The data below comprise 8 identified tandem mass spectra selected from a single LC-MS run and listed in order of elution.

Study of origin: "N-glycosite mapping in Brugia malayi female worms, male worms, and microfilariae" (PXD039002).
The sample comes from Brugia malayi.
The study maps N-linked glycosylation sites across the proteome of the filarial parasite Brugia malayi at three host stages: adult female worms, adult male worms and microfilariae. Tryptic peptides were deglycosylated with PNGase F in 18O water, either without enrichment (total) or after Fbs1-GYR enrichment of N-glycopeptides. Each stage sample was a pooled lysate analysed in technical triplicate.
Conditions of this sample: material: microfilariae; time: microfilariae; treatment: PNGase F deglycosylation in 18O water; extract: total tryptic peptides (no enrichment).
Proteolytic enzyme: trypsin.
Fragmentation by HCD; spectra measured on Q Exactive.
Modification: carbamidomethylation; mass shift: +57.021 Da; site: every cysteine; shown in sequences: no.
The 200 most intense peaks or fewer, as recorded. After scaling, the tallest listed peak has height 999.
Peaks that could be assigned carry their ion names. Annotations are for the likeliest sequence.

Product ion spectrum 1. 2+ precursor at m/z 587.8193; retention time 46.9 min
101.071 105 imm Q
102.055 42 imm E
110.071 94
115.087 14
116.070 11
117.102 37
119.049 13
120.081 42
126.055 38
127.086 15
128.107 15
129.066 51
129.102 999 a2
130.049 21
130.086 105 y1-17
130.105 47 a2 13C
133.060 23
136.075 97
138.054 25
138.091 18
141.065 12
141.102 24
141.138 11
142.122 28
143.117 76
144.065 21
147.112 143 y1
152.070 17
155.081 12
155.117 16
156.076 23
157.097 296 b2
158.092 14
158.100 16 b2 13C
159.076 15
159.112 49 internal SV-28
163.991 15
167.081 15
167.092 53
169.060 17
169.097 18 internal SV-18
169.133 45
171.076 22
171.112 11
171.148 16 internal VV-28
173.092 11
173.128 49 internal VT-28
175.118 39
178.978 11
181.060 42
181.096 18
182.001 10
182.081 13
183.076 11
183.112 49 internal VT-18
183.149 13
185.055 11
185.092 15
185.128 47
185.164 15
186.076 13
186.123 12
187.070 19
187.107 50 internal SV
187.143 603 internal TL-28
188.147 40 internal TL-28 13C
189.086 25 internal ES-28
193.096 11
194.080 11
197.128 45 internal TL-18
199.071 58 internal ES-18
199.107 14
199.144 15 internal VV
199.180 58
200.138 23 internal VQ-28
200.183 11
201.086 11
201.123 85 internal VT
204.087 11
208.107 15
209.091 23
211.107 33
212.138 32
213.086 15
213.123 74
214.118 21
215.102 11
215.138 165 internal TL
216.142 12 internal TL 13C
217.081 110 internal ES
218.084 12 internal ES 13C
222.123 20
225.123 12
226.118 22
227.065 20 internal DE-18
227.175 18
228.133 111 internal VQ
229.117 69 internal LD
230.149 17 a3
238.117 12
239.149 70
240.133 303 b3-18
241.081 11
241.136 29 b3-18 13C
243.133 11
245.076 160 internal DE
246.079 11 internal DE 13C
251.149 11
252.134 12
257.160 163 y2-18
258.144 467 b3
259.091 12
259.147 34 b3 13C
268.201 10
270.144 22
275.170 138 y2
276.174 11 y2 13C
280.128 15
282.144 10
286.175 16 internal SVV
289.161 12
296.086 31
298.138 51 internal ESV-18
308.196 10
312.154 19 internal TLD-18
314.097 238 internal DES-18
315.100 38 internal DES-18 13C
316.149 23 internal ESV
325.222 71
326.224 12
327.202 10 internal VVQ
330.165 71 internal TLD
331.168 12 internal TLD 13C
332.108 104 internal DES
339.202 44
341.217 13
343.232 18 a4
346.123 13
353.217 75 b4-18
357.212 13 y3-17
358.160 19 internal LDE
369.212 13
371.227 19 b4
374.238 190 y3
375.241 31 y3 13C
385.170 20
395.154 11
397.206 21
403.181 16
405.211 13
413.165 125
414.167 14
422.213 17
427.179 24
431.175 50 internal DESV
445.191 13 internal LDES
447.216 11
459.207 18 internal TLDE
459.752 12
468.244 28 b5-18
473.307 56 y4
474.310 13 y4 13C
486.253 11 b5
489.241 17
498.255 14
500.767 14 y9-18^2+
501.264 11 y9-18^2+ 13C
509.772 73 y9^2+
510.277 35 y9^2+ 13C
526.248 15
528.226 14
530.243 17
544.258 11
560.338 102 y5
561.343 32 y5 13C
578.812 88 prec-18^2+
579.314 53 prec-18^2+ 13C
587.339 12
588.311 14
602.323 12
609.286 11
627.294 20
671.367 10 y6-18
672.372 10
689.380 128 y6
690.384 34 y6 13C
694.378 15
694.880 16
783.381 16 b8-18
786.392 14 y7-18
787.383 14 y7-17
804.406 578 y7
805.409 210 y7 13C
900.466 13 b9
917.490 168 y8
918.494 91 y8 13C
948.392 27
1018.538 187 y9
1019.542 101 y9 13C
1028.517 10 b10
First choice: GVTLDESVVQK [almost certain]

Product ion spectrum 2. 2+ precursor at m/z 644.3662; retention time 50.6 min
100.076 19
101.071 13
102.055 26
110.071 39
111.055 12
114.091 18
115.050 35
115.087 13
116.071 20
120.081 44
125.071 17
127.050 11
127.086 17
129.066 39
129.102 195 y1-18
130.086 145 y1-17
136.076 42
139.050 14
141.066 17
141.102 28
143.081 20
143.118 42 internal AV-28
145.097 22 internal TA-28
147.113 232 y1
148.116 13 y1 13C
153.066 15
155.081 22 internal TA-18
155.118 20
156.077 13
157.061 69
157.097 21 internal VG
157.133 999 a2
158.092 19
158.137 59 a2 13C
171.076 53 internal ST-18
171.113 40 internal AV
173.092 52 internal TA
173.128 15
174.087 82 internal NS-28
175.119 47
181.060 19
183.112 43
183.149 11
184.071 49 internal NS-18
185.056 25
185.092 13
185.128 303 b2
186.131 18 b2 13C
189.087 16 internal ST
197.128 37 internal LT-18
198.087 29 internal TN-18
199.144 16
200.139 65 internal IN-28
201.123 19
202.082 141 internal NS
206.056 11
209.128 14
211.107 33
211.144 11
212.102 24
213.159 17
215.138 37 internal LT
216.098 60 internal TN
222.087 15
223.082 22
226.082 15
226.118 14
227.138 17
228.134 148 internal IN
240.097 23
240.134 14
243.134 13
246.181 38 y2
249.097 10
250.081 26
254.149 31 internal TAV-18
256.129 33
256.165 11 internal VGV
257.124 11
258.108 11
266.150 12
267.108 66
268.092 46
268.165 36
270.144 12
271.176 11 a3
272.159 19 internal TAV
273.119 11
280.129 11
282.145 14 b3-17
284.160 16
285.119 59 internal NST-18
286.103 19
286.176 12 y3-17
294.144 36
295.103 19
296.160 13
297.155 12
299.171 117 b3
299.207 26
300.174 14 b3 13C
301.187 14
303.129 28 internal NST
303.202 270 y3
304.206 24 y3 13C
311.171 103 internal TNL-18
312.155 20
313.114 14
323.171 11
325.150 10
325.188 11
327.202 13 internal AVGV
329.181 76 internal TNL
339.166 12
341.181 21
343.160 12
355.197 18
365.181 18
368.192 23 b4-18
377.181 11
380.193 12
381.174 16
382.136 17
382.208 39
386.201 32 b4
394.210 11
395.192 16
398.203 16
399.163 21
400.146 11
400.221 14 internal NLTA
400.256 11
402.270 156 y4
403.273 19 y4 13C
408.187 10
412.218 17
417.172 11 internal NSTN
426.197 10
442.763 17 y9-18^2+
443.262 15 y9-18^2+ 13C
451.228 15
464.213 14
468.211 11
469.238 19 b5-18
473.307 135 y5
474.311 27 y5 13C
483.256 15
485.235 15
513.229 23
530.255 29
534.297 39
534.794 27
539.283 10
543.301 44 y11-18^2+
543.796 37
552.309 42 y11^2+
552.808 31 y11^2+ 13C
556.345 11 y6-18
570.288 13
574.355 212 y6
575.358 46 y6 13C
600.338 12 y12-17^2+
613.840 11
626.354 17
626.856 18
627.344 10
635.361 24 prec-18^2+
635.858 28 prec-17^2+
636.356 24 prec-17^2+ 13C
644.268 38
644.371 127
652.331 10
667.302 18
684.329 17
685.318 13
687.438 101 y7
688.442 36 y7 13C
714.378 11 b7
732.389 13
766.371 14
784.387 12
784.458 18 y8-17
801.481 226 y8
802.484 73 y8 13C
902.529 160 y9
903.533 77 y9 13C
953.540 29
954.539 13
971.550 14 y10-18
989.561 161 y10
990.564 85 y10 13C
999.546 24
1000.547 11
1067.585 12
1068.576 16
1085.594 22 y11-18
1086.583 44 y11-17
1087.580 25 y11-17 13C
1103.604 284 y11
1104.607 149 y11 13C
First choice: AINSTNLTAVGVK [almost certain]

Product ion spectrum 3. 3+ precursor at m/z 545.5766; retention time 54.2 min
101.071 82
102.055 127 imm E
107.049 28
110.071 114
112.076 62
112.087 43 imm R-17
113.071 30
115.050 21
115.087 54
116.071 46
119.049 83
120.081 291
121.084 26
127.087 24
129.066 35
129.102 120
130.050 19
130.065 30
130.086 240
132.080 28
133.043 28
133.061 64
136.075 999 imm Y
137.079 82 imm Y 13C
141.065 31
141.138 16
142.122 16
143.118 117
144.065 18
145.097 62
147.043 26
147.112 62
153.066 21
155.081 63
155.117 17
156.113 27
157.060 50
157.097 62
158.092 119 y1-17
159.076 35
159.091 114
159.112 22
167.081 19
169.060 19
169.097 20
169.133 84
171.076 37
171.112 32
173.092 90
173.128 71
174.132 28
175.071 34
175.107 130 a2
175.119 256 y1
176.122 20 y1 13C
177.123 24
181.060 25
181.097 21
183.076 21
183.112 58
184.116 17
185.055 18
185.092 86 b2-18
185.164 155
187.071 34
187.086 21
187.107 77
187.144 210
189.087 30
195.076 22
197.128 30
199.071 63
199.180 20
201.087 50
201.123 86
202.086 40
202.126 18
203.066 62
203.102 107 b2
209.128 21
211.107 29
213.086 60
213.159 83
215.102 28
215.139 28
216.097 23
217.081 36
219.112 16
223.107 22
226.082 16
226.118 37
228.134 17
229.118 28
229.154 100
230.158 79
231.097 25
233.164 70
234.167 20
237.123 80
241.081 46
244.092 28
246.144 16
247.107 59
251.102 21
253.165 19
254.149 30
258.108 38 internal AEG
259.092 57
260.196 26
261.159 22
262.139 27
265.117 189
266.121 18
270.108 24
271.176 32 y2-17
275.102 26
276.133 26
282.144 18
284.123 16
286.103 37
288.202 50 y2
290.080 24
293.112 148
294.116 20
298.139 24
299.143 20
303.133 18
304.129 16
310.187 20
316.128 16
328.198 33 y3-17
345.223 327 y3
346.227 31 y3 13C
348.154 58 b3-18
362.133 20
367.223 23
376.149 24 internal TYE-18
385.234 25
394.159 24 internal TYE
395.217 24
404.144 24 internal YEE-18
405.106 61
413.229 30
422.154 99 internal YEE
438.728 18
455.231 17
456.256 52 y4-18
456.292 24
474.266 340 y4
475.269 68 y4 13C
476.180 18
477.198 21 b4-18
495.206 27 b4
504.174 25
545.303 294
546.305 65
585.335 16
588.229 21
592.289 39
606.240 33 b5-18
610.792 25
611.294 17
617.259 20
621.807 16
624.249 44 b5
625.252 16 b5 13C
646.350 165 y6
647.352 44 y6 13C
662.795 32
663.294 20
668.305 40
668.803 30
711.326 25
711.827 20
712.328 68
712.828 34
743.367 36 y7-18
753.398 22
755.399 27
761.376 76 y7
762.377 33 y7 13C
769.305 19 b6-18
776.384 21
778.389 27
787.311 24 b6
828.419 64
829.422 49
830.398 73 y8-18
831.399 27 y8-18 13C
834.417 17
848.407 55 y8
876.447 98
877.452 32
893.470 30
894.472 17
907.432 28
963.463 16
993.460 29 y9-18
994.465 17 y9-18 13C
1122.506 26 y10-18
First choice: TTYEEYSDTAEGLR [almost certain]

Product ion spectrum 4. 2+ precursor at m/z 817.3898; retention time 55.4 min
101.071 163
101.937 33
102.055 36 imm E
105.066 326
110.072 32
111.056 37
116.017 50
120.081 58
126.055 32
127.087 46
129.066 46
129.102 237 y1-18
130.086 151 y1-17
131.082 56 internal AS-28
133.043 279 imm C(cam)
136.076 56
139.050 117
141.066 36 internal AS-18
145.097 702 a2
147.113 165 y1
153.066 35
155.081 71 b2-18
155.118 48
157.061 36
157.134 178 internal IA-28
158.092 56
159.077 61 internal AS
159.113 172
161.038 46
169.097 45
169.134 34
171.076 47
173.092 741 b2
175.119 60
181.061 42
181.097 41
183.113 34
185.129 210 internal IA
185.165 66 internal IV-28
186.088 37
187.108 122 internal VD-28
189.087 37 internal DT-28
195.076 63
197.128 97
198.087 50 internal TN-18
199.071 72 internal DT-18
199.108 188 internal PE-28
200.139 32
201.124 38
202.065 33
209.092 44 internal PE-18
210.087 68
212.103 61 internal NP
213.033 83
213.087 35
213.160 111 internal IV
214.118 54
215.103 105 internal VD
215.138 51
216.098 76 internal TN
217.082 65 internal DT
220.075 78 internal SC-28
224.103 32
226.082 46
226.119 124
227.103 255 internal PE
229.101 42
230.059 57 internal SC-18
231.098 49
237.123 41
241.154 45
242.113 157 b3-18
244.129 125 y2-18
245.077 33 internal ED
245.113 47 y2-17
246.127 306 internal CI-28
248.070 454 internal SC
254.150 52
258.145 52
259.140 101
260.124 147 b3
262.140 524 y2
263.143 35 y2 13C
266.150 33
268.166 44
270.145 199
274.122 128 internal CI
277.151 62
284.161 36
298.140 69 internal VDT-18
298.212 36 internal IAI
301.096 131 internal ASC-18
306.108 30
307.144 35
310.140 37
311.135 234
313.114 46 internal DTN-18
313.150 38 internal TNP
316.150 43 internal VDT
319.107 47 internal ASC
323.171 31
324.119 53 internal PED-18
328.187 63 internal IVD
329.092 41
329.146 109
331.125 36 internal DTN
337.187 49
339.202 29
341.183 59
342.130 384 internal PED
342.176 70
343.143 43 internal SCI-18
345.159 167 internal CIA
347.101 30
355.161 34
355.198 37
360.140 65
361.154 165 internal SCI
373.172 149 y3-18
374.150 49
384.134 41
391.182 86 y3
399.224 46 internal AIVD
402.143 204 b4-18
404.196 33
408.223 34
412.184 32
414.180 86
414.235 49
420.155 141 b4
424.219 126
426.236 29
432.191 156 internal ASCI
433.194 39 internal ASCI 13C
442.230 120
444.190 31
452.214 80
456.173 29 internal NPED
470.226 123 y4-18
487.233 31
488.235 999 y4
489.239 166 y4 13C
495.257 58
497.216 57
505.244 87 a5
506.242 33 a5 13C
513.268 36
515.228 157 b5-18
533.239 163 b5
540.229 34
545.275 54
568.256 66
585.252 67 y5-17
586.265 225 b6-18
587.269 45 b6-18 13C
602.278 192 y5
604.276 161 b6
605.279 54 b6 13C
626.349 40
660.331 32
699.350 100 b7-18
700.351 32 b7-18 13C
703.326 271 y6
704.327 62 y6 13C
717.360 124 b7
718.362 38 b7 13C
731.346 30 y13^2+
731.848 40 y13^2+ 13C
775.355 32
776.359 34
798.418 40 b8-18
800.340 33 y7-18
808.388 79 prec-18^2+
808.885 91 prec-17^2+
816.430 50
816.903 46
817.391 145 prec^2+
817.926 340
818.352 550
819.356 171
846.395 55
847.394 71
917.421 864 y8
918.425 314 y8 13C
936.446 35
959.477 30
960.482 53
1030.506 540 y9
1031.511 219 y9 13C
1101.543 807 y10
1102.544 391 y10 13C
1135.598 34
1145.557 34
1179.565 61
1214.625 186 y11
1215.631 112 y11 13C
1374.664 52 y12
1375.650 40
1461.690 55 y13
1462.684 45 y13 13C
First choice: TASCIAIVDTNPEDK [almost certain]

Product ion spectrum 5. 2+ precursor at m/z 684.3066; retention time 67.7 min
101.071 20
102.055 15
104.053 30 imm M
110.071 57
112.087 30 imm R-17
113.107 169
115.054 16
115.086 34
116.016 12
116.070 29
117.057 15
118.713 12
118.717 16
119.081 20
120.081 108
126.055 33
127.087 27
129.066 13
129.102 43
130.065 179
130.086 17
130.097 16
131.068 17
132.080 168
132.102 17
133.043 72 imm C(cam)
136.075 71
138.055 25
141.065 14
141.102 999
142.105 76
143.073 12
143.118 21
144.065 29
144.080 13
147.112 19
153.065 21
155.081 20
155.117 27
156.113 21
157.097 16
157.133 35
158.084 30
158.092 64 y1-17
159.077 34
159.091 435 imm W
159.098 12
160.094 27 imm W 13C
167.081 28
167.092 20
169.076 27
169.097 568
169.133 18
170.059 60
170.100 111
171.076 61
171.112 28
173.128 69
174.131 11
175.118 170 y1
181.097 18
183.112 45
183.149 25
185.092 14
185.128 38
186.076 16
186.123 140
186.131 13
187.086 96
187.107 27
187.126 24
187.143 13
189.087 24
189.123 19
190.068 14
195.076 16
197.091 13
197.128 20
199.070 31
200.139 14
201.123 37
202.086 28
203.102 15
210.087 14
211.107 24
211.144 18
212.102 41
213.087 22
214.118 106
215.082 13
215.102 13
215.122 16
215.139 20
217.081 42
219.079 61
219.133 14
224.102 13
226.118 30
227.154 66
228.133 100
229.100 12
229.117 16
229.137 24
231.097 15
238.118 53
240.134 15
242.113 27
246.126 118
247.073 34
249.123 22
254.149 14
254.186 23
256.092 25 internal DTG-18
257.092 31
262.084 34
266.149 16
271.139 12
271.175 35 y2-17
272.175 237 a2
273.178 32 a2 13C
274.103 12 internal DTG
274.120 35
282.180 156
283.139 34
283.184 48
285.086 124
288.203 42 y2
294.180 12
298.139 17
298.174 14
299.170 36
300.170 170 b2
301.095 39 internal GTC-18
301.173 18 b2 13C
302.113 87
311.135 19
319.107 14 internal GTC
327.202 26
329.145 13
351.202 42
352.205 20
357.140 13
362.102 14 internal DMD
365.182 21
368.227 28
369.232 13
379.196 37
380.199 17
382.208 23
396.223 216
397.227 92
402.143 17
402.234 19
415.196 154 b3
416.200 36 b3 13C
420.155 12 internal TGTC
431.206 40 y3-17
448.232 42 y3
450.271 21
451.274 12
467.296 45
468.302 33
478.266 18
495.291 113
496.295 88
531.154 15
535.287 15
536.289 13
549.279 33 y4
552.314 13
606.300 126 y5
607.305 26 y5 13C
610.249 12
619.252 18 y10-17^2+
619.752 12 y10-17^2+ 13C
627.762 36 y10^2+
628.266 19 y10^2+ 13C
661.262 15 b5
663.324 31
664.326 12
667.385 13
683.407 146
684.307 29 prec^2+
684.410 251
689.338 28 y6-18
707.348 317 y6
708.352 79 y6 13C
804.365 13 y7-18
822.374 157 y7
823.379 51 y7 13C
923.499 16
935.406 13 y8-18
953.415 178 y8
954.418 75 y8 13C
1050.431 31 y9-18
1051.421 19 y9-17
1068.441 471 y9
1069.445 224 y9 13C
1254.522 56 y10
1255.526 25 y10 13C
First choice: IWDMDTGTCIR [almost certain]

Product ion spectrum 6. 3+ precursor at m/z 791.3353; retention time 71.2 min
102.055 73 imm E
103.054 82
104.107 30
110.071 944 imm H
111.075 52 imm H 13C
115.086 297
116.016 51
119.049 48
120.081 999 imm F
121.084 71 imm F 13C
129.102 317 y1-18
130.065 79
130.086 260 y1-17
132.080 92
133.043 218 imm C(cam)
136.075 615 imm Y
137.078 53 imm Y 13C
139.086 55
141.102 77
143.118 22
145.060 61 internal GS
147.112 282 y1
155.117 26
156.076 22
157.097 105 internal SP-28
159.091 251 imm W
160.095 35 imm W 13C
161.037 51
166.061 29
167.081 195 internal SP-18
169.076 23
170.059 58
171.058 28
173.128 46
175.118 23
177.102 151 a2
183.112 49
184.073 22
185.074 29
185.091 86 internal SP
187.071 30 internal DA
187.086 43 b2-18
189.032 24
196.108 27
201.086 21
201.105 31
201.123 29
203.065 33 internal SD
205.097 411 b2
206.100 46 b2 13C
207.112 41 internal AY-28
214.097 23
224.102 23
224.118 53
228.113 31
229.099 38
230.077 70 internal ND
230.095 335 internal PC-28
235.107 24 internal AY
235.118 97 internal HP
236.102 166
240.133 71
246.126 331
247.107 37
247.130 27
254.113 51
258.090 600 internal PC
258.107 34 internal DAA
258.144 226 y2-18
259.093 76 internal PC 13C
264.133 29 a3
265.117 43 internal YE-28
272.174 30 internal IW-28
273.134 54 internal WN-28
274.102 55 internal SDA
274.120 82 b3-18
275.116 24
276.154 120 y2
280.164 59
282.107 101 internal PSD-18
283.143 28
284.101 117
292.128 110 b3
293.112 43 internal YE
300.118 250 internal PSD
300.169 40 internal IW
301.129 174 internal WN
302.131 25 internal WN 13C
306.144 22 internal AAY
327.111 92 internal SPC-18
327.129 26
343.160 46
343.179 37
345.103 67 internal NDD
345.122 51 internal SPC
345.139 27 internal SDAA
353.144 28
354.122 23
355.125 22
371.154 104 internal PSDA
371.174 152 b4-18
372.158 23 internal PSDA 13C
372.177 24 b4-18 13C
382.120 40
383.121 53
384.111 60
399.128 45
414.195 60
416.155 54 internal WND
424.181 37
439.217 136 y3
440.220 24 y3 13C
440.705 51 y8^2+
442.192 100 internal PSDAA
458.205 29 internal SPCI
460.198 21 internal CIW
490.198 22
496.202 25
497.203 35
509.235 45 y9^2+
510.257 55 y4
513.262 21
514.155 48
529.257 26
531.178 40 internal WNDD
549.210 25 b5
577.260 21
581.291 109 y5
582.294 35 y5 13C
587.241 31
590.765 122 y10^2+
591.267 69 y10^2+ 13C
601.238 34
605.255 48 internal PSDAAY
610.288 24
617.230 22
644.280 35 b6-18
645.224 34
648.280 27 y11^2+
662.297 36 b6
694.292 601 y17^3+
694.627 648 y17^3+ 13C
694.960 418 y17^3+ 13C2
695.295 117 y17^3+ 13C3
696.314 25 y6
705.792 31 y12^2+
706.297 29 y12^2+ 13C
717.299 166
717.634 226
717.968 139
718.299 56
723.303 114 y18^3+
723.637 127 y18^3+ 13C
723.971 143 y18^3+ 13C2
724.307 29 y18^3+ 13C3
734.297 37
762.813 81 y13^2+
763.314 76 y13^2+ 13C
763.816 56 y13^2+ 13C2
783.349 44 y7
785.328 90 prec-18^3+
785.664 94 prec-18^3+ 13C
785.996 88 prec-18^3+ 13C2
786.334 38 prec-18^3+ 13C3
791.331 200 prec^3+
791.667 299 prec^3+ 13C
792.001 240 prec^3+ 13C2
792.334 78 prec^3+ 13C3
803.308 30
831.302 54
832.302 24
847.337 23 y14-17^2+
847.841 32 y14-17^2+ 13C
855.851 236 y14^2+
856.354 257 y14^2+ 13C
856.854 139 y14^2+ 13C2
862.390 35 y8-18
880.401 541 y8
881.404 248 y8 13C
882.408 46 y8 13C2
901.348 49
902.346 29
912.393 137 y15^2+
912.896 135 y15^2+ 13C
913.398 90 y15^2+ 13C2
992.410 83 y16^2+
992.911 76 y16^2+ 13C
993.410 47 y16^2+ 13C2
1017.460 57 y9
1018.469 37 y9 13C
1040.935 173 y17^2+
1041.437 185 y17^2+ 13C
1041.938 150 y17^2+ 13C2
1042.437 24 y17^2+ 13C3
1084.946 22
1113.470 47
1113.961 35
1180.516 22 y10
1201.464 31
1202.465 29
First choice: FGSPCIWNDDYHPSDAAYEK [almost certain]

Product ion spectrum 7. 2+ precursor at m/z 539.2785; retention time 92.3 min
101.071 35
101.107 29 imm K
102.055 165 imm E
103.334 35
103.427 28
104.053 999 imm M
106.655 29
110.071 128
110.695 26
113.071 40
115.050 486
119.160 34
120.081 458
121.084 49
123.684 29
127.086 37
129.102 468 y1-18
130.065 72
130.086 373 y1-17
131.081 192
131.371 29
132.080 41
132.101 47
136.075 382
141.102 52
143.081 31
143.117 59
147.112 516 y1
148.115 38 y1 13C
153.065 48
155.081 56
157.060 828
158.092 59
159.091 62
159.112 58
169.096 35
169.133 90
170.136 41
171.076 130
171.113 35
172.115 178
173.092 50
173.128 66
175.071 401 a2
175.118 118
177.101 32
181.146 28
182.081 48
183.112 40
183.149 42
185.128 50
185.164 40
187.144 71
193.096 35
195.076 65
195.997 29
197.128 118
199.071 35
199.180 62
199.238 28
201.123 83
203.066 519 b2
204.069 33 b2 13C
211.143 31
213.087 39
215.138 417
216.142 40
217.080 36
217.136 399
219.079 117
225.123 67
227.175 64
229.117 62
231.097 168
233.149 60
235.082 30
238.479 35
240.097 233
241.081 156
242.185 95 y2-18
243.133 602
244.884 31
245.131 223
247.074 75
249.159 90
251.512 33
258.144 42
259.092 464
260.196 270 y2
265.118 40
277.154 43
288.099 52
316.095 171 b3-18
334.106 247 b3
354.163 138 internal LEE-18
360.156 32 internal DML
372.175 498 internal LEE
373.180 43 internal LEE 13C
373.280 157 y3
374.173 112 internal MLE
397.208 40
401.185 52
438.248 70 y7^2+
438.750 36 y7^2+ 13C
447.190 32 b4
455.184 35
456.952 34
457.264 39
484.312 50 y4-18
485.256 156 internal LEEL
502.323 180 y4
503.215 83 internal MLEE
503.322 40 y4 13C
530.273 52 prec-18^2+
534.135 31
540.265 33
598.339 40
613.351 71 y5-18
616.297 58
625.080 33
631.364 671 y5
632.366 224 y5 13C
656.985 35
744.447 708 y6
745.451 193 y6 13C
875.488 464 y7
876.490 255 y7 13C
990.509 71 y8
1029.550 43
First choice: SDMLEELLK [almost certain]

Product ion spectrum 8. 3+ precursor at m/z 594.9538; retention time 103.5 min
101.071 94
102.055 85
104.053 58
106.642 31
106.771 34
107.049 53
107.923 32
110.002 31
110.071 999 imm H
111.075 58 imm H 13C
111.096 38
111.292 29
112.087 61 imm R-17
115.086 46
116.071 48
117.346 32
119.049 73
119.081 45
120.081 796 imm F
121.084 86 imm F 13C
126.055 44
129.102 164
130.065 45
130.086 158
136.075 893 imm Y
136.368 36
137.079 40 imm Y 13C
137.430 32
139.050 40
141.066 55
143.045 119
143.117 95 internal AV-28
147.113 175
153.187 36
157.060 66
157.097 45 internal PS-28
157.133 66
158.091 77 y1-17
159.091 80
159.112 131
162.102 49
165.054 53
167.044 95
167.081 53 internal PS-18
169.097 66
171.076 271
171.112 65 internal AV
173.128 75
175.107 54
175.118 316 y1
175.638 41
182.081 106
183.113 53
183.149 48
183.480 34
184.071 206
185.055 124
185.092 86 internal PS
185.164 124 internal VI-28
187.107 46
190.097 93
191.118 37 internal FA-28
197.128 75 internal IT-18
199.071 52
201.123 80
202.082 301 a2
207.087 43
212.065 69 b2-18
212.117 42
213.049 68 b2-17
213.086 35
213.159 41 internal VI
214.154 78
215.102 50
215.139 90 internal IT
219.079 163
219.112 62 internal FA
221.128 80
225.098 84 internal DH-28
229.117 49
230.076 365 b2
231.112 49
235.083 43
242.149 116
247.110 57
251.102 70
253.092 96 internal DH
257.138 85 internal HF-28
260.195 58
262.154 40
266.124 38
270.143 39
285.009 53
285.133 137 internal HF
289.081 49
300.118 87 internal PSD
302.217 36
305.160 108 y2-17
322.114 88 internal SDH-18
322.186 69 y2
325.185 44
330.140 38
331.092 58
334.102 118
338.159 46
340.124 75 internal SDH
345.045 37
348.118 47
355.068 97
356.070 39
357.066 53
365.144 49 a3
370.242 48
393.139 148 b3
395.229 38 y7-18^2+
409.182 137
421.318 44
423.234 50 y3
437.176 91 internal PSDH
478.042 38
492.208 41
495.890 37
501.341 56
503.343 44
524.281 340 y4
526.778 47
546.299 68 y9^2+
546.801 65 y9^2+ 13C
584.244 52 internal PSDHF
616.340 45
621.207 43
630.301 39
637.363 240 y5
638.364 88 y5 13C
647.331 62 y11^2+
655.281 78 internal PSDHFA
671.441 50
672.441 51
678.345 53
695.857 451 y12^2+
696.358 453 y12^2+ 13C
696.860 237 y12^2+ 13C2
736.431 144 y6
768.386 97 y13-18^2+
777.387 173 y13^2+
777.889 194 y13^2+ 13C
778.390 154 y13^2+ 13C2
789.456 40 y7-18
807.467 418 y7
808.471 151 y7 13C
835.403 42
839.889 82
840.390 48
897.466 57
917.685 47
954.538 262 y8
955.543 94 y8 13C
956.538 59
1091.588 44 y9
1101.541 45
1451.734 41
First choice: NDYPSDHFAVITTFR [almost certain]